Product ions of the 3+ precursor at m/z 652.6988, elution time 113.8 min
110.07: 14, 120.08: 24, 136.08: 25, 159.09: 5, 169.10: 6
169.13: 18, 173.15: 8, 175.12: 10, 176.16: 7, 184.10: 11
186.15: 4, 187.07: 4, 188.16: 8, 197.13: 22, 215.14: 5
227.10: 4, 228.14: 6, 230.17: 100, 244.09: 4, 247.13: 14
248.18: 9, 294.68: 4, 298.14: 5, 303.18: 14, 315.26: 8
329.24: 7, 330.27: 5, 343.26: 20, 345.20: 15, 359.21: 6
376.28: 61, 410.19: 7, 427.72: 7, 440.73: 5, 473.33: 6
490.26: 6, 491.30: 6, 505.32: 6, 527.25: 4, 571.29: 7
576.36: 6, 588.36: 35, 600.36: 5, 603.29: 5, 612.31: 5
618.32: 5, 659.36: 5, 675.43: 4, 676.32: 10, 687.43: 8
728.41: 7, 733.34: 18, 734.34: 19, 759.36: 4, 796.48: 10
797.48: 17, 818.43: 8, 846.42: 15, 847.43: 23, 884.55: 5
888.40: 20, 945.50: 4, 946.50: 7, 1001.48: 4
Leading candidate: (+229.16)-MEADGLVQPVVPDK(+229.16)
Estimated probability: 0.99
Elemental formula: C81[13C]8H148N18[15N]2O26S
Calculated monoisotopic mass: 1955.0803 Da
From protein: ABC transporter ATP-binding protein ARB1 (ARB1, P40024)
Residues: 363-376
Precursor neutral mass: 1955.075 Da
Annotation: 376.28 y1 | 491.30 y2 | 588.36 y3 | 294.68 y3 2+ | 687.43 y4 | 490.26 b2 | 676.32 b4 | 733.34 b5 | 846.42 b6 | 945.50 b7 | 818.43 a6 | 244.09 int. ADG | 230.17 cleaved tag

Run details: The sample was taken from Saccharomyces cerevisiae. Sample details: strain: BY4743 (diploid); material: isolated nuclei. The protease used was trypsin. MS/MS acquired on Q Exactive.